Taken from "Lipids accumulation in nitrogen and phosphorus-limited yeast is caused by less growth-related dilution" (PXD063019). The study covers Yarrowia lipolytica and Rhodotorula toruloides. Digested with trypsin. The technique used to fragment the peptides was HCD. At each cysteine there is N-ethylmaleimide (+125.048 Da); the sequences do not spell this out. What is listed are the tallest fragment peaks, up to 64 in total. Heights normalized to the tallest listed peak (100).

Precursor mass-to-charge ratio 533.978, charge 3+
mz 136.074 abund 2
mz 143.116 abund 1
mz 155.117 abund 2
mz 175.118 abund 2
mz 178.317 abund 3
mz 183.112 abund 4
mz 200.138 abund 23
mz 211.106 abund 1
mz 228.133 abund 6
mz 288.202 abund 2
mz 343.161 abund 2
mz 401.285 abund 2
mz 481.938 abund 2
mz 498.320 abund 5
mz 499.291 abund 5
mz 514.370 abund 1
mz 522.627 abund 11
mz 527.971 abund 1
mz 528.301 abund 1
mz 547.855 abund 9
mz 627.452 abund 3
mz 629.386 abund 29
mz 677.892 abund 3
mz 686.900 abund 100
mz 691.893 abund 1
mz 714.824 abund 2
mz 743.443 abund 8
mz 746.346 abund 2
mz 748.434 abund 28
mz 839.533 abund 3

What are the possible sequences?
NLDYVRPDLLLLR
How sure: 99%

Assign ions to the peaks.
  175.118 y1+
  288.202 y2+
  401.285 y3+
  514.370 y4+
  627.452 y5+
  839.533 y7+
  498.320 y8++
  547.855 y9++
  629.386 y10++
  686.900 y11++
  743.443 y12++
  228.133 b2+
  343.161 b3+
  677.892 y11-H2O++
  211.106 b2-NH3+
  200.138 a2+
  527.971 prec-H2O+++
  528.301 prec-NH3+++
  136.074 imm(Y)

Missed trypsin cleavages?
There are none.

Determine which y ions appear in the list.
y1, y2, y3, y4, y5, y7, y8, y9, y10, y11 and y12.